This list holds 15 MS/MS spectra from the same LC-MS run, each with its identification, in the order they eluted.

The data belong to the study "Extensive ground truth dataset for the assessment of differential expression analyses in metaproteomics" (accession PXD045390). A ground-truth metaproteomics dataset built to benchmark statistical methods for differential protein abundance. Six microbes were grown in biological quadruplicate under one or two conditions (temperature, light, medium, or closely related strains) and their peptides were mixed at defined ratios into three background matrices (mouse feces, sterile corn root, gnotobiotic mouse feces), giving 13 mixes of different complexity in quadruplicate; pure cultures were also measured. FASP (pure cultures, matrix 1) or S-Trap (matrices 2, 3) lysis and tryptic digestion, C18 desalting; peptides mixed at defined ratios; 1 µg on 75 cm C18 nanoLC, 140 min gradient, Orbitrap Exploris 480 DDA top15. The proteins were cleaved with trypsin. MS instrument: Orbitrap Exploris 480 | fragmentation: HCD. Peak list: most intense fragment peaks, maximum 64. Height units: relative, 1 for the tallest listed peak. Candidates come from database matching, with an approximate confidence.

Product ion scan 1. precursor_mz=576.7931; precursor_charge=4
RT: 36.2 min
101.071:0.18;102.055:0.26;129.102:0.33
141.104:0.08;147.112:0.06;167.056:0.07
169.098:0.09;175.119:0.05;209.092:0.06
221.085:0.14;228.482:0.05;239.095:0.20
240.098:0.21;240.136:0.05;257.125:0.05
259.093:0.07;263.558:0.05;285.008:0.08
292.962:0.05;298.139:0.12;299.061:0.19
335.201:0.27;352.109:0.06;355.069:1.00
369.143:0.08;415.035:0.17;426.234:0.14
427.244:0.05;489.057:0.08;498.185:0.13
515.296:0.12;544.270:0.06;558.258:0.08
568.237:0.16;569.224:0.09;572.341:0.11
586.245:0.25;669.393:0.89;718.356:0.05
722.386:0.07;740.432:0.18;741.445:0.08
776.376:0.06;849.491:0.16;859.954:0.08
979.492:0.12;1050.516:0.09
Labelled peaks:
147.112 → y1
572.341 → y5
669.393 → y6
335.201 → y6(2+)
740.432 → y7
859.954 → y16(2+)
257.125 → b2
586.245 → b5
129.102 → y1-H2O
426.234 → y8-H2O(2+)
240.098 → b2-NH3
369.143 → b3-NH3
498.185 → b4-NH3
568.237 → b5-H2O
569.224 → b5-NH3
101.071 → a1
141.104 → internal AP-CO
169.098 → internal AP
240.136 → internal APA
259.093 → internal EE
298.139 → internal EAP
102.055 → imm E
Peptide call: QQEEAPAEKPAQQEAPAEKPK - good
Modifications: none
Share of listed intensity explained: 55%
Precursor neutral mass: 2303.143 Da
Order not shown by the fragments: E3-A5, P6-E14, A17-P20

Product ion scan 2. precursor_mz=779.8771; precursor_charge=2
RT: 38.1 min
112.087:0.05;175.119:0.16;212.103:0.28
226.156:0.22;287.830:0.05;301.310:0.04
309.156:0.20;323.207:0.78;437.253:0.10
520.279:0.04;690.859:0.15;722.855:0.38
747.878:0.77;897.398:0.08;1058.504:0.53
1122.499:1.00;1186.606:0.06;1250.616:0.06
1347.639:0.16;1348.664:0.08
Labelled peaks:
175.119 → y1
897.398 → y8
1122.499 → y10
1250.616 → y11
1347.639 → y12
722.855 → y13(2+)
212.103 → b3
309.156 → b4
437.253 → b5
1058.504 → y10-CH4SO
1186.606 → y11-CH4SO
690.859 → y13-CH4SO(2+)
747.878 → prec-CH4SO(2+)
226.156 → internal PK
323.207 → internal PPK
112.087 → imm R-NH3
Peptide call: GGPPKPQASC[Carbamidomethyl]AM[Oxidation]SVR - good
Modifications: carbamidomethylation on C10 and oxidation on M12
Share of listed intensity explained: 96%
Precursor neutral mass: 1557.740 Da
Order not shown by the fragments: P6-Q7, A8-V14

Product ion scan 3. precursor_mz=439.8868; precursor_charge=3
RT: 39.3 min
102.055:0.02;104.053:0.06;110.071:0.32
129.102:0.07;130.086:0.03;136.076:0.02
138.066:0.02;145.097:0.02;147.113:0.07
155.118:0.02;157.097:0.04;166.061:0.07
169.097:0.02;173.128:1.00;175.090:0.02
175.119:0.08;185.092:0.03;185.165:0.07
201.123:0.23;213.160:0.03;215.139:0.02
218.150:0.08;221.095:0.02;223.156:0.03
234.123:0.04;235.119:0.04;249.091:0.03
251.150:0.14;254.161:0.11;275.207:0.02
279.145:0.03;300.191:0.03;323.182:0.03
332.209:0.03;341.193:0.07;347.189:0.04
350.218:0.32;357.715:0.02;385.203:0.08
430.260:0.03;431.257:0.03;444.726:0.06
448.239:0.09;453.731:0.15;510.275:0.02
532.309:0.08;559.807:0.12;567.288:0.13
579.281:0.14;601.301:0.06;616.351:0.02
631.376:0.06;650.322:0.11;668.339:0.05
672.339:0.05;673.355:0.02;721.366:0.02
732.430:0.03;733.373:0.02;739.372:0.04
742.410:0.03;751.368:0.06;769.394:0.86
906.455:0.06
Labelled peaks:
147.113 → y1
218.150 → y2
347.189 → y3
448.239 → y4
579.281 → y5
650.322 → y6
751.368 → y7
254.161 → b2
341.193 → b3
567.288 → b5
668.339 → b6
739.372 → b7
129.102 → y1-H2O
130.086 → y1-NH3
201.123 → y2-NH3
323.182 → b3-H2O
721.366 → b7-H2O
102.055 → imm E
104.053 → imm M
Peptide call: RPSPETAMTEAK - firm
Modifications: none
Share of listed intensity explained: 26%
Precursor neutral mass: 1316.639 Da
Order not shown by the fragments: R1-P2, P4-E5

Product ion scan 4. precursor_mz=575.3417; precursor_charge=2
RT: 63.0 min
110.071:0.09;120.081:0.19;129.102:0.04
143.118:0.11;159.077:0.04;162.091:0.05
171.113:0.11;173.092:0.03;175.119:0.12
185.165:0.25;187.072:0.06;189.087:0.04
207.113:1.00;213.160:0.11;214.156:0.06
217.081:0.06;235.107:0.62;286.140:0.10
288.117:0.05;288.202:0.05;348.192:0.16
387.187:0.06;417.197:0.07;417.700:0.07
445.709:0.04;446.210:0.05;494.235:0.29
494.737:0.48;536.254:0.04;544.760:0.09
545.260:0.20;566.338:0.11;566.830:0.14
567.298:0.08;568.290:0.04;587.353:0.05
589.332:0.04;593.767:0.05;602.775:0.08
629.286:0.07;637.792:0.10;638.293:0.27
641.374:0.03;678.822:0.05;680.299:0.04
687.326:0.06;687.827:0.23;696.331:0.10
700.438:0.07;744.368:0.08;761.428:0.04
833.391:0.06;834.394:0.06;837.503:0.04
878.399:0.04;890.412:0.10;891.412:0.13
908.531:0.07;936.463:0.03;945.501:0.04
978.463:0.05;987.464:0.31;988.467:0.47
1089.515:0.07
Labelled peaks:
175.119 → y1
288.202 → y2
587.353 → y5
700.438 → y6
837.503 → y7
908.531 → y8
214.156 → a2
566.338 → prec-H2O(2+)
566.830 → prec-NH3(2+)
110.071 → imm H
Peptide call: QIAHLVAELR - good
Modifications: none
Share of listed intensity explained: 10%
Precursor neutral mass: 1148.669 Da
Order not shown by the fragments: Q1-I2, V6-E8
Likely co-fragmented peptide: SFIVADTPGHEQYTR, 3+, precursor 574.28. Ions: b2 235.107, b3 348.192, y5 696.331, y6 833.391, y7 890.412, y8 987.464

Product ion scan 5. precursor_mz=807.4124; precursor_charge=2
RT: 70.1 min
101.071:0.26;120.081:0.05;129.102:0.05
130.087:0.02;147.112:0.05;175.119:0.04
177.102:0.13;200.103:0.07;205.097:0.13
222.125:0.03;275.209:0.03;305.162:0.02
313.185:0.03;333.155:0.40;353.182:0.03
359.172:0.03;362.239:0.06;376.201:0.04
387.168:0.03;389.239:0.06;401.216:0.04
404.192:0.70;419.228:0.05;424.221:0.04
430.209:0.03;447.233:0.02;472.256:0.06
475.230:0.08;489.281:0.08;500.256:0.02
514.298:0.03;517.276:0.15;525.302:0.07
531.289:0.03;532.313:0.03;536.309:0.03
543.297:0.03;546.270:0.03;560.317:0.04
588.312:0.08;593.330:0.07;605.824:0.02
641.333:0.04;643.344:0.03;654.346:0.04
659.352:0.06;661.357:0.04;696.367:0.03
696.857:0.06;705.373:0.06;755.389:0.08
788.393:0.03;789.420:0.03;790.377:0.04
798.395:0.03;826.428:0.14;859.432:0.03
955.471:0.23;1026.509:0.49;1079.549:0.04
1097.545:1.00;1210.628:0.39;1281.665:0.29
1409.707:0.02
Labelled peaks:
147.112 → y1
275.209 → y2
362.239 → y3
525.302 → y4
654.346 → y5
755.389 → y6
826.428 → y7
955.471 → y8
1026.509 → y9
1097.545 → y10
1210.628 → y11
605.824 → y11(2+)
1281.665 → y12
641.333 → y12(2+)
705.373 → y13(2+)
205.097 → b2
333.155 → b3
404.192 → b4
517.276 → b5
588.312 → b6
659.352 → b7
788.393 → b8
859.432 → b9
129.102 → y1-H2O
130.087 → y1-NH3
696.367 → y13-H2O(2+)
696.857 → y13-NH3(2+)
387.168 → b4-NH3
177.102 → a2
305.162 → a3
489.281 → a5
560.317 → a6
200.103 → internal QA
313.185 → internal QAI
101.071 → imm Q
120.081 → imm F
Peptide call: GFQAIAAEATEYSKK - firm
Modifications: none
Share of listed intensity explained: 84%
Precursor neutral mass: 1612.810 Da
Order not shown by the fragments: G1-F2

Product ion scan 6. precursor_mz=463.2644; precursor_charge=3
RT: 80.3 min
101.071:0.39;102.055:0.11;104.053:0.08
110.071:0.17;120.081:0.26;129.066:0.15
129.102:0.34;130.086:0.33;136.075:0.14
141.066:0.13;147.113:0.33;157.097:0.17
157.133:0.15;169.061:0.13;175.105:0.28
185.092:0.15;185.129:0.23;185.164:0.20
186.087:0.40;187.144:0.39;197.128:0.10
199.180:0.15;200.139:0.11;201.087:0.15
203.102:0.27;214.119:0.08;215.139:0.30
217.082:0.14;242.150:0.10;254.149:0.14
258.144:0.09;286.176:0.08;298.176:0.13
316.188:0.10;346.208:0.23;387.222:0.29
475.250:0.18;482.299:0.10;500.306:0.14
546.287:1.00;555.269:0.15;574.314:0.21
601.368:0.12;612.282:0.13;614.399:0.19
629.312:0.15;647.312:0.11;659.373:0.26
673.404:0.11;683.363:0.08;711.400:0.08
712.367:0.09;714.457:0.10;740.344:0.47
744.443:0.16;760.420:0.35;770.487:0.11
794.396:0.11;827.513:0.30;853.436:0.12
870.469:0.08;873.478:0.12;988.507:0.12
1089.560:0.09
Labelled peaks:
147.113 → y1
346.208 → y3
475.250 → y4
546.287 → y5
659.373 → y6
760.420 → y7
203.102 → b2
316.188 → b3
387.222 → b4
500.306 → b5
129.102 → y1-H2O
130.086 → y1-NH3
258.144 → y2-NH3
870.469 → y8-H2O
185.092 → b2-H2O
298.176 → b3-H2O
482.299 → b5-H2O
711.400 → b7-H2O
175.105 → a2
286.176 → internal TLA
101.071 → imm Q
102.055 → imm E
Peptide call: TTLALQTIAEAQK - firm
Modifications: none
Share of listed intensity explained: 44%
Precursor neutral mass: 1386.771 Da
Order not shown by the fragments: A11-Q12
Likely co-fragmented peptide: ANLTDEAYHLIK, 3+, precursor 463.24. Ions: b2 186.087, y5 673.404, y6 744.443, y7 873.478, y8 988.507, y9 1089.560

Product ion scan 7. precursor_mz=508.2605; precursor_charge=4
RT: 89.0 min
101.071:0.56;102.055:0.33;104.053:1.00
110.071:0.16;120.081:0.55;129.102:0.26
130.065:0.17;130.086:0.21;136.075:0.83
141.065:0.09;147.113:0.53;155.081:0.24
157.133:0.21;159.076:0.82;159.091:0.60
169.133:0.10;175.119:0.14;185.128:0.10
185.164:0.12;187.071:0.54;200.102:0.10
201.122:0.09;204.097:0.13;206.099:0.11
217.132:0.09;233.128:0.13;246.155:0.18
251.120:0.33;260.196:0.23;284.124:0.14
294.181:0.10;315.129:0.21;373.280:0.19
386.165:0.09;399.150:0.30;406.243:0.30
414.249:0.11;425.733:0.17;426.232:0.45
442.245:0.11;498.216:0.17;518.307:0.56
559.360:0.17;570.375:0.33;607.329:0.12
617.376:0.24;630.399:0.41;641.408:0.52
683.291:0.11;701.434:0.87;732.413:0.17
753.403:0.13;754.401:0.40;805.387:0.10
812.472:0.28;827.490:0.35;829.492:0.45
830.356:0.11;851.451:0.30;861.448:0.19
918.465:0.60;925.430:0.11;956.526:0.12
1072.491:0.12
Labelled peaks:
147.113 → y1
260.196 → y2
570.375 → y5
641.408 → y6
827.490 → y7
414.249 → y7(2+)
956.526 → y8
129.102 → y1-H2O
130.086 → y1-NH3
251.120 → a2
102.055 → imm E
104.053 → imm M
110.071 → imm H
120.081 → imm F
159.091 → imm W
Peptide call: MFDTHTVEIEWAGRPLK - good
Modifications: none
Share of listed intensity explained: 31%
Precursor neutral mass: 2029.013 Da
Order not shown by the fragments: M1-I9, G13-P15
Likely co-fragmented peptide: DAQAAWLLK, 2+, precursor 508.28. Ions: b2 187.071, b3 315.129, y3 373.280, b4 386.165, y4 559.360, y5 630.399, y6 701.434, y7 829.492

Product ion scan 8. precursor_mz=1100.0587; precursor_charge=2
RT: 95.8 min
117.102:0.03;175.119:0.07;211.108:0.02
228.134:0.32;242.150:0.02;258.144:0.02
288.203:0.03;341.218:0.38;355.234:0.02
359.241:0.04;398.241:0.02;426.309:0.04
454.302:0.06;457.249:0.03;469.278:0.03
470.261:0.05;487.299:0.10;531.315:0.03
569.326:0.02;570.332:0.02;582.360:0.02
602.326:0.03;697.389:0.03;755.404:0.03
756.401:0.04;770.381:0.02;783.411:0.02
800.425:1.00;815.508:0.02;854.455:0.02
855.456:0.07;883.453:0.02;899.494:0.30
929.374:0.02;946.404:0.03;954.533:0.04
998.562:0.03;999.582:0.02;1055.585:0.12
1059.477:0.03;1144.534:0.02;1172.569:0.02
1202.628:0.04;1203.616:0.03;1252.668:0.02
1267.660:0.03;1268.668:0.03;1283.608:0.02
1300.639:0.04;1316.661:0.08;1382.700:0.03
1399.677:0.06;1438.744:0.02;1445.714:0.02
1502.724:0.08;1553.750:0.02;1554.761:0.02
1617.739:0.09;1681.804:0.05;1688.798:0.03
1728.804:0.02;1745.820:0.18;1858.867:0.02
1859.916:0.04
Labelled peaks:
175.119 → y1
288.203 → y2
359.241 → y3
487.299 → y4
602.326 → y5
800.425 → y7
899.494 → y8
998.562 → y9
1055.585 → y10
1202.628 → y11
1316.661 → y12
1445.714 → y13
1502.724 → y14
1617.739 → y15
1688.798 → y16
1745.820 → y17
228.134 → b2
341.218 → b3
454.302 → b4
582.360 → b6
697.389 → b7
883.453 → b9
1144.534 → b11
1399.677 → b14
1252.668 → y12-CH4SO
1553.750 → y15-CH4SO
1681.804 → y17-CH4SO
211.108 → b2-NH3
426.309 → a4
855.456 → a9
242.150 → internal QL
355.234 → internal QLI
1554.761 → y15-CH4SO 13C
Peptide call: VQLIGADGENM[Oxidation]GVVPTDQALR - firm
Modifications: oxidation on M11
Share of listed intensity explained: 80%
Precursor neutral mass: 2198.103 Da
Order not shown by the fragments: V1-Q2, P15-T16

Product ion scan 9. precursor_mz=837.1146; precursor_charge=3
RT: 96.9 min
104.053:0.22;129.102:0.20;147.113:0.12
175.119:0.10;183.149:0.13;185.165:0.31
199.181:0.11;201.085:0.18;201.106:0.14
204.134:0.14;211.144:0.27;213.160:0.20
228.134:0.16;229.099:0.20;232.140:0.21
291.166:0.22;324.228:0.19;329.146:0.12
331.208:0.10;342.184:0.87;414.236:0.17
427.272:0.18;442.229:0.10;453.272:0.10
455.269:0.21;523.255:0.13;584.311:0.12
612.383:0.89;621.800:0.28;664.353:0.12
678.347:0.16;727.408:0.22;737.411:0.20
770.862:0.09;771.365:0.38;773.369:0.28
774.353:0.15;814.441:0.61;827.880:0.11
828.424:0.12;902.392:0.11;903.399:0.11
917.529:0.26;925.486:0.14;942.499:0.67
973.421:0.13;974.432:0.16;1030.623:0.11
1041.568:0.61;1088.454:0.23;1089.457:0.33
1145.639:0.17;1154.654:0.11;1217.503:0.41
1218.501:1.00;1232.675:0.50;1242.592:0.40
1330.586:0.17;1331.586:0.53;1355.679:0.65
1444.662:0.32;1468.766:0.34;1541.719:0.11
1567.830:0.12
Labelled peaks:
175.119 → y1
232.140 → y2
331.208 → y3
612.383 → y6
727.408 → y7
814.441 → y8
942.499 → y9
1041.568 → y10
1154.654 → y11
213.160 → b2
1242.592 → b12
621.800 → b12(2+)
1355.679 → b13
678.347 → b13(2+)
1468.766 → b14
1567.830 → b15
185.165 → a2
Peptide call: IVSGLAREEGDDLIVQSDPALVGR - good
Modifications: none
Share of listed intensity explained: 36%
From protein: 3-phosphoshikimate 1-carboxyvinyltransferase (aroA, Q1MKR2)
Taxon: Rhizobium johnstonii
Precursor neutral mass: 2508.322 Da
Order not shown by the fragments: I1-V2, S3-D12, P19-L21
Likely co-fragmented peptide: MPLIEDAESYTMSGK, 2+, precursor 836.38. Ions: y1 147.113, y2 204.134, b2 229.099, y3 291.166, b3 342.184, b4 455.269, y5 523.255, b5 584.311, y8 902.392, y10 1088.454, y11 1217.503, y12 1330.586

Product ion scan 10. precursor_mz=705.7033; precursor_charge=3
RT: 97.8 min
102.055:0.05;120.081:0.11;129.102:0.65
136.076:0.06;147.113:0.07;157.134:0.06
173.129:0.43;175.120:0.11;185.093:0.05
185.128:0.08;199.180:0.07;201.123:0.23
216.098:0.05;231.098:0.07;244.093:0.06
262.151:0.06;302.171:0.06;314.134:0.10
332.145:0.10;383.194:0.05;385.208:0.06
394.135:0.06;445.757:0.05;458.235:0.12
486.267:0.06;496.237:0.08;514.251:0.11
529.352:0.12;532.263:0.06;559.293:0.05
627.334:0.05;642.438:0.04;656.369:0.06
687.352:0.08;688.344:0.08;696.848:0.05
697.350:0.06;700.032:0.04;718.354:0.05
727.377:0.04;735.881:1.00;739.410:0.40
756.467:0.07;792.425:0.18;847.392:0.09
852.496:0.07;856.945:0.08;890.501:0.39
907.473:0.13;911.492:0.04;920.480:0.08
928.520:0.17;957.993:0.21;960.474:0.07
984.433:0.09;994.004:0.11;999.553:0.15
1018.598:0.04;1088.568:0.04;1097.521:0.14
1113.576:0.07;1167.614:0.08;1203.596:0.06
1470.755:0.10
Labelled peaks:
175.120 → y1
262.151 → y2
718.354 → y6
847.392 → y7
960.474 → y8
1088.568 → y9
1203.596 → y10
687.352 → y12(2+)
1470.755 → y13
735.881 → y13(2+)
792.425 → y14(2+)
856.945 → y15(2+)
907.473 → y16(2+)
957.993 → y17(2+)
201.123 → b2
302.171 → b3
532.263 → b5
385.208 → b4-H2O
514.251 → b5-H2O
627.334 → b6-H2O
173.129 → a2
700.032 → prec-NH3(3+)
231.098 → internal TE
314.134 → internal TTE-H2O
332.145 → internal TTE
383.194 → internal PGID
102.055 → imm E
Peptide call: SLTTEIPGIDKLEQQAESR - firm
Modifications: none
Share of listed intensity explained: 48%
Precursor neutral mass: 2114.088 Da
Order not shown by the fragments: S1-L2, G8-I9, Q14-E17

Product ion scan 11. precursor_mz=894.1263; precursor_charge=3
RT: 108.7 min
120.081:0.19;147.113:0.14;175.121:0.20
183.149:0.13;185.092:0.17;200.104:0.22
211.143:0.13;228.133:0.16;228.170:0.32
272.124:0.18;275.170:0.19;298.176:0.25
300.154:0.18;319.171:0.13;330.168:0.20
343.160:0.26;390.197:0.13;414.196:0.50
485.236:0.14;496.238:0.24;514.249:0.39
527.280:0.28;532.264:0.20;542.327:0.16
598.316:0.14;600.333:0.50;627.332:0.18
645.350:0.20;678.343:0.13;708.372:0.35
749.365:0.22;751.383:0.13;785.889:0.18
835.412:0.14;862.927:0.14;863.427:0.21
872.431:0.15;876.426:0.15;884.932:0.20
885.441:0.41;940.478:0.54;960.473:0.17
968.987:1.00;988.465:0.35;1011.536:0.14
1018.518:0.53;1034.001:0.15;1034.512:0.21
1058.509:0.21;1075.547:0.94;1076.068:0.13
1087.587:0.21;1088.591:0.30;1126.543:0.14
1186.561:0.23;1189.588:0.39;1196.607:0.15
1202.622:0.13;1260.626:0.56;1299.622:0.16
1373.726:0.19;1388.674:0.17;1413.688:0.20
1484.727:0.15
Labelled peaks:
175.121 → y1
319.171 → y3
749.365 → y7
1058.509 → y10
1186.561 → y11
1299.622 → y12
1413.688 → y13
1484.727 → y14
835.412 → y16(2+)
940.478 → y18(2+)
968.987 → y19(2+)
1018.518 → y20(2+)
532.264 → b5
645.350 → b6
960.473 → y19-NH3(2+)
185.092 → b2-H2O
298.176 → b3-H2O
514.249 → b5-H2O
627.332 → b6-H2O
330.168 → internal LSE
Peptide call: TTLSEIVGPINAANLQTAHAMVESGR - firm
Modifications: none
Share of listed intensity explained: 35%
From protein: Zinc-type alcohol dehydrogenase-like protein (RL1462, Q1MJA3)
Taxon: Rhizobium johnstonii
Precursor neutral mass: 2679.357 Da
Order not shown by the fragments: T1-E5, P9-I10, N11-A12, T17-H19, A20-E23, S24-G25
Likely co-fragmented peptide: AAEAAIANPLLDDISM[Oxidation]R, 2+, precursor 893.95. Ions: b3 272.124, b4 343.160, b5 414.196, b6 527.280, b7 598.316, y9 1075.547, y10 1189.588, y11 1260.626

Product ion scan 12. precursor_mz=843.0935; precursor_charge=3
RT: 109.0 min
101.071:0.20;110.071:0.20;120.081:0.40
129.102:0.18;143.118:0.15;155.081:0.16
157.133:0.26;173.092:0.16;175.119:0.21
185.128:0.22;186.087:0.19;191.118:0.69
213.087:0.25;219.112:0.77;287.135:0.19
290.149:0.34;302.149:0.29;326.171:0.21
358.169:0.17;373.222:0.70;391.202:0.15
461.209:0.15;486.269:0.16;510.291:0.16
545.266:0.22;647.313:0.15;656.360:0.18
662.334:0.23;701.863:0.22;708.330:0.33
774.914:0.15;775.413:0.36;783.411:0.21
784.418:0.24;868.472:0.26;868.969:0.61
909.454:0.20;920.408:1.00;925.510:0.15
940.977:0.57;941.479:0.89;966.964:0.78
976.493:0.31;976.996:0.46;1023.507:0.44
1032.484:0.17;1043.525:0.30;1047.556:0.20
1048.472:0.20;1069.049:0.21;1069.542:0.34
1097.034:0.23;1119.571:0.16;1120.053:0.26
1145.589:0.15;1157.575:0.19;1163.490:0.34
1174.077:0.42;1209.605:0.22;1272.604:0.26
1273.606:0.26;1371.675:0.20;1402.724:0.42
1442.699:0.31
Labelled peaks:
175.119 → y1
1043.525 → y9
1157.575 → y10
1272.604 → y11
1371.675 → y12
1442.699 → y13
940.977 → y17(2+)
976.493 → y18(2+)
1069.049 → y20(2+)
1119.571 → y21(2+)
219.112 → b2
290.149 → b3
391.202 → b4
647.313 → b7
191.118 → a2
287.135 → internal TGQ
326.171 → internal PDI
358.169 → internal ATGQ
510.291 → internal PDIIA
101.071 → imm Q
110.071 → imm H
120.081 → imm F
941.479 → y17(2+) 13C
976.996 → y18(2+) 13C
1069.542 → y20(2+) 13C
1273.606 → y11 13C
Peptide call: AFATGQAPDIIAVDNPEHALFSSR - good
Modifications: none
Share of listed intensity explained: 43%
From protein: Periplasmic solute-binding component of ABC transporter (pRL90237, Q1M971)
Taxon: Rhizobium johnstonii
Precursor neutral mass: 2526.259 Da
Order not shown by the fragments: A1-F2, G5-Q6, P8-I11, P16-S23

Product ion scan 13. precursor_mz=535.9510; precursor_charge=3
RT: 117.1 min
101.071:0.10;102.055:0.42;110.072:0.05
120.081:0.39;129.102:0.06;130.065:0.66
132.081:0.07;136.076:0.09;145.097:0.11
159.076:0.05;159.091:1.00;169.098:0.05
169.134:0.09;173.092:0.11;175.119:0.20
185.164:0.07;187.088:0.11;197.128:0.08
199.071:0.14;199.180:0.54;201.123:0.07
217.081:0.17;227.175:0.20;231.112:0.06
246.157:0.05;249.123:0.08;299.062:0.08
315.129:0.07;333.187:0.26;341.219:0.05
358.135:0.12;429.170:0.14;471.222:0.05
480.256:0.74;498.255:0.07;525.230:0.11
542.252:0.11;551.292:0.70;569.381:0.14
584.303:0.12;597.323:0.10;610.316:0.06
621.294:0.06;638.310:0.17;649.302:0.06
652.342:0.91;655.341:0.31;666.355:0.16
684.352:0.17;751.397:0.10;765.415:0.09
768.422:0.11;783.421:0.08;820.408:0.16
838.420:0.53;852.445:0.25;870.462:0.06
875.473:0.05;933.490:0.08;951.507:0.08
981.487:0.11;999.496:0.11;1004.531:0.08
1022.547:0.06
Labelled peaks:
175.119 → y1
246.157 → y2
333.187 → y3
480.256 → y4
551.292 → y5
652.342 → y6
838.420 → y7
951.507 → y8
1022.547 → y9
498.255 → y13(3+)
227.175 → b2
341.219 → b3
584.303 → b5
655.341 → b6
768.422 → b7
820.408 → y7-H2O
933.490 → y8-H2O
1004.531 → y9-H2O
638.310 → b6-NH3
751.397 → b7-NH3
199.180 → a2
145.097 → internal TA-CO
159.076 → internal SA
173.092 → internal TA
315.129 → internal DQA
358.135 → internal NDQ
429.170 → internal NDQA
471.222 → internal LNDQ
101.071 → imm Q
120.081 → imm F
159.091 → imm W
Peptide call: LLNDQALWTAFSAR - firm
Modifications: none
Share of listed intensity explained: 65%
Precursor neutral mass: 1604.831 Da
Order not shown by the fragments: D4-Q5

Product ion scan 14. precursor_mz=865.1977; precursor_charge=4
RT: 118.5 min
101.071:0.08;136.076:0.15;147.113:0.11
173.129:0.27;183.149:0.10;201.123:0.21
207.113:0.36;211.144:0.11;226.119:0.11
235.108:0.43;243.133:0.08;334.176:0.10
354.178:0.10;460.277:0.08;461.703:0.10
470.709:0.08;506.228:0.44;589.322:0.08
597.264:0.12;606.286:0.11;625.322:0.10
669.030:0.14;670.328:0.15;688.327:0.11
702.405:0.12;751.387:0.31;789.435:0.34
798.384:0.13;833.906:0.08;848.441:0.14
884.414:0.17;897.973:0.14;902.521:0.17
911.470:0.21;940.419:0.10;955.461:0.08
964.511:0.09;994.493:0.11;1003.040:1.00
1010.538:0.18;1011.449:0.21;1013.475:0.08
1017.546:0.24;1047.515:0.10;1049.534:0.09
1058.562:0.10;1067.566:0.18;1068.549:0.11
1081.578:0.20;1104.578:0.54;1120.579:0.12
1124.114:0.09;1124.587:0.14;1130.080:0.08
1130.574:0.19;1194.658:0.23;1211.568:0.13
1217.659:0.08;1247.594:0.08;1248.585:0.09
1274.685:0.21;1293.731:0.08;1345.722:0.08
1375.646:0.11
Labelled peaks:
147.113 → y1
670.328 → y6
798.384 → y7
911.470 → y8
1010.538 → y9
1081.578 → y10
1194.658 → y11
1293.731 → y12
848.441 → y16(2+)
897.973 → y17(2+)
1003.040 → y19(2+)
669.030 → y19(3+)
1067.566 → y20(2+)
1124.114 → y21(2+)
201.123 → b2
1211.568 → b13
589.322 → y11-NH3(2+)
1058.562 → y20-H2O(2+)
173.129 → a2
354.178 → internal PQQ
597.264 → internal PQQAGD
101.071 → imm Q
Peptide call: TVPQQAGDAGSQALEPLVDDATVLAVIQGHSNQK - good
Modifications: none
Share of listed intensity explained: 38%
Precursor neutral mass: 3456.762 Da
Order not shown by the fragments: T1-V2, P3-A13, P16-L17, D19-T22, G29-Q33

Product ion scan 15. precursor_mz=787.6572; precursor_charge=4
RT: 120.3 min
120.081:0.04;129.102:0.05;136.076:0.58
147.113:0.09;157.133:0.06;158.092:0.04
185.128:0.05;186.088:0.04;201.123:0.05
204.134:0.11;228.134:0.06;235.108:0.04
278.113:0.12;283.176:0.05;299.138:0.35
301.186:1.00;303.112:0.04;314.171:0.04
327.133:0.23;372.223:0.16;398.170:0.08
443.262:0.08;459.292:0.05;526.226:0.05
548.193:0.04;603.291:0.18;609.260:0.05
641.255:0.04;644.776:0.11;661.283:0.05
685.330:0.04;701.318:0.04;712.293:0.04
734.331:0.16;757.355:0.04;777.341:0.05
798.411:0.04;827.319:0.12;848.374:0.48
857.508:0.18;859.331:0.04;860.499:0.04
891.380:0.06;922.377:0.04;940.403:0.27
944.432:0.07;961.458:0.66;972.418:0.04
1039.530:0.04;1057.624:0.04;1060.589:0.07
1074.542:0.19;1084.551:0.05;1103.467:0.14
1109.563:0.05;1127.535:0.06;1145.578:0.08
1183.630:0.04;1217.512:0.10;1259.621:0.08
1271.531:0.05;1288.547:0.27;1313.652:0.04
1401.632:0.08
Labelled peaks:
147.113 → y1
459.292 → y5
857.508 → y9
1057.624 → y11
185.128 → b2
314.171 → b3
1084.551 → b10
129.102 → y1-H2O
157.133 → a2
120.081 → imm F
Peptide call: ALEIAEEKEAVAQFGSSDSGASLGDILGAALK - good
Modifications: none
Share of listed intensity explained: 8%
Precursor neutral mass: 3146.600 Da
Order not shown by the fragments: A1-L2, I4-A10, V11-A21, S22-L23, G24-L27, G28-L31
Likely co-fragmented peptide: YYAGADADLYNAILNMC[Carbamidomethyl]AAPGK, 3+, precursor 788.03. Ions: y2 204.134, y3 301.186, b2 327.133, y4 372.223, b3 398.170, y5 443.262, b5 526.226, y6 603.291, b6 641.255, b7 712.293, y7 734.331, b8 827.319, y8 848.374, b9 940.403, y9 961.458, y10 1074.542, b10 1103.467, y11 1145.578, b11 1217.512, y12 1259.621, b12 1288.547, b13 1401.632